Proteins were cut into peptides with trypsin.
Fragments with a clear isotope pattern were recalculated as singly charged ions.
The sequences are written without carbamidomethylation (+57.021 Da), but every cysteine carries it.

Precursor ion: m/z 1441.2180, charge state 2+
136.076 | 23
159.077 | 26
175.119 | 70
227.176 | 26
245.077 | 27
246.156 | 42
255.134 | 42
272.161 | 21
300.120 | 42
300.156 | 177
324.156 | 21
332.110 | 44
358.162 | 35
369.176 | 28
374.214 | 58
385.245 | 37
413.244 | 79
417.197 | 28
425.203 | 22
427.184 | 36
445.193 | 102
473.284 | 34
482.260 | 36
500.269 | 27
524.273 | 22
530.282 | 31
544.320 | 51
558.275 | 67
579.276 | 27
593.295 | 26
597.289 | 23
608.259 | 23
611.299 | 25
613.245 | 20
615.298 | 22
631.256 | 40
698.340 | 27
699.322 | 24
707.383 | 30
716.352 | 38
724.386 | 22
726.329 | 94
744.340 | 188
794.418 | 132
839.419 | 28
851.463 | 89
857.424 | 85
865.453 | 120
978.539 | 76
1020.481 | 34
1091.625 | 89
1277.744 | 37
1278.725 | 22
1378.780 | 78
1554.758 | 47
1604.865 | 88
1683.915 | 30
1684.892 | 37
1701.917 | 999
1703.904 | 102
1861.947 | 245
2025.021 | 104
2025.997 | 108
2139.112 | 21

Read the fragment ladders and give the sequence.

The precursor has m/z 1441.2180 and charge 2+, which gives a neutral mass of 2880.421 Da.

In the y series, reading runs from the C-terminus and begins at water plus a proton (19.018):
y1 175.119: +156.101 = R
y2 246.156: +71.037 = A
y3 374.214: +128.058 = Q
y4 473.284: +99.070 = V
y5 544.320: +71.036 = A
y6 707.383: +163.063 = Y
y7 794.418: +87.035 = S
y8 865.453: +71.035 = A
y9 978.539: +113.086 = L/I
y10 1091.625: +113.086 = L/I
y? 1378.780: +287.155 = a mass that would fit M + R
y? 1604.865: +226.085 = a mass that would fit E + P
y? 1701.917: +97.052 = P
y? 1861.947: +160.030 = C(+57.02)
y? 2025.021: +163.074 = Y
MH+ minus the last y ion: 856.41 = a gap (residues unknown)

b ladder, read from the N-terminal end, beginning with a proton (1.007):
b? 300.156: +299.149 = a mass that would fit L/I + W
b? 413.244: +113.088 = L/I
b? 500.269: +87.025 = S
b? 615.298: +115.029 = D
b? 744.340: +129.042 = E
b? 857.424: +113.084 = L/I
b? 1020.481: +163.057 = Y

What the steps support is [gap 299.149]LSDELYCP[gap 226.085][gap 287.155]LLASYAVQAR; they leave the rest open. Read L as L or I.

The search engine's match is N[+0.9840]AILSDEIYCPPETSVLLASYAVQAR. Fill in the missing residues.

- N[+0.9840]AI: calculated 299.148, observed 299.149
- PE: calculated 226.095, observed 226.085
- TSV: calculated 287.148, observed 287.155
Whole peptide: calculated 2880.422 Da, measured 2880.421.

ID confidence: confident, 99%
Fragment annotation: 1701.92 = y16, 1861.95 = y17, 744.34 = b7, 300.16 = b3, 794.42 = y7, 865.45 = y8, 2025.02 = y18, 445.19 = internal LSDE, 726.33 = b7-H2O, 851.46 = y16^2+, 1091.63 = y10, 1604.87 = y15, 857.42 = b8, 413.24 = b4, 1378.78 = y13, 978.54 = y9, 175.12 = y1, 374.21 = y3, 544.32 = y5, 332.11 = internal SDE, 246.16 = y2, 1684.89 = y16-NH3, 385.25 = a4, 482.26 = b5-H2O, 358.16 = internal DEI, 1020.48 = b9, 473.28 = y4, 707.38 = y6, 1683.92 = y16-H2O, 417.20 = internal ETSV, 839.42 = b8-H2O, 500.27 = b5, 245.08 = internal DE, 227.18 = internal IL, 159.08 = a2, 597.29 = b6-H2O, 136.08 = Imm-Y, 425.20 = internal PPET, 615.30 = b6, 272.16 = a3, 324.16 = internal PPE